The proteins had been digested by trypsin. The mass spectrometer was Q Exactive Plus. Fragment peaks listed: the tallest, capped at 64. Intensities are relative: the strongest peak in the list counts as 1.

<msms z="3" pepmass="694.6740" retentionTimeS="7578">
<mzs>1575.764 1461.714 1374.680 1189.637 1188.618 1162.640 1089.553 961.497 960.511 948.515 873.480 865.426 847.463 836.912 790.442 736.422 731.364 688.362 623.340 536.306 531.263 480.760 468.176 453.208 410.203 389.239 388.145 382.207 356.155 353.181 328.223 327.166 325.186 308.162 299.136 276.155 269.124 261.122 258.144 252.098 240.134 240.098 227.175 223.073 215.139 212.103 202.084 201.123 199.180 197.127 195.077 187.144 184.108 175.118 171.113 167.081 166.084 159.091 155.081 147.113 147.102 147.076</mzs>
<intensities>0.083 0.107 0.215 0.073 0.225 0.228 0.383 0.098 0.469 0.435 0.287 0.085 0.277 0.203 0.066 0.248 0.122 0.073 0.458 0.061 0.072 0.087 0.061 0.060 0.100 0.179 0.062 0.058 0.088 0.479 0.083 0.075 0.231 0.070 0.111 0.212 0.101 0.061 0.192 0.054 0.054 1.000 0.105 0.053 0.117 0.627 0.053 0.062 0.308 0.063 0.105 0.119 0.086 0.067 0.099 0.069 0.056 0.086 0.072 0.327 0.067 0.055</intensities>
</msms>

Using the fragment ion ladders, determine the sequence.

With m/z 694.6740 and charge 3+, the precursor has a neutral mass of 2081.000 Da.

y ions: C-terminus first, starting mass water plus a proton (19.018):
y1 147.113: +128.095 = K
y2 276.155: +129.042 = E
y3 389.239: +113.084 = L/I
y4 536.306: +147.067 = F
y5 623.340: +87.034 = S
y6 736.422: +113.082 = L/I
y7 873.480: +137.058 = H
y8 960.511: +87.031 = S
y9 1089.553: +129.042 = E
y10 1188.618: +99.065 = V
y 1374.680: +186.062 = a mass that would fit W, or A + D, or E + G
y 1461.714: +87.034 = S
y 1575.764: +114.050 = N
Delta mass, final y ion to intact peptide (MH+): 506.24 = a gap, not read here

b-ion ladder, read starting at the N-terminus, from a single proton (1.007):
b 240.098: +239.091 = a gap, not read here
b 353.181: +113.083 = L/I
b 410.203: +57.022 = G

Across the two ladders, b 410.203 to the complement of y 1575.764: 97.05 = P

Partial sequence: <gap 239.091>LGPNS<gap 186.062>VESHLSFLEK. Leu and Ile weigh the same, so both are written L.

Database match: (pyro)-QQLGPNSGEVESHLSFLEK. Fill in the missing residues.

- (pyro)-QQ: calculated 239.091, observed 239.091
- GE: calculated 186.064, observed 186.062
Its calculated mass is 2081.007 Da, and the precursor gives 2081.000.

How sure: 0.99
Peak labels: {"y1": 147.113, "int. GP": 155.081, "int. LG": 171.113, "int. LS": 201.123, "int. NS": 202.084, "a2": 212.103, "b2-NH3": 223.073, "b2": 240.098, "y2-H2O": 258.144, "int. GPN": 269.124, "y2": 276.155, "int. PNS": 299.136, "a3": 325.186, "b3": 353.181, "int. GPNS": 356.155, "a4": 382.207, "int. NSGE": 388.145, "y3": 389.239, "b4": 410.203, "int. VESH": 453.208, "y8^2+": 480.760, "y4": 536.306, "y5": 623.340, "y13^2+": 731.364, "y6": 736.422, "y15^2+": 836.912, "y16^2+": 865.426, "y7": 873.480, "y8": 960.511, "y9": 1089.553, "y10": 1188.618, "y12": 1374.680, "y13": 1461.714, "y14": 1575.764}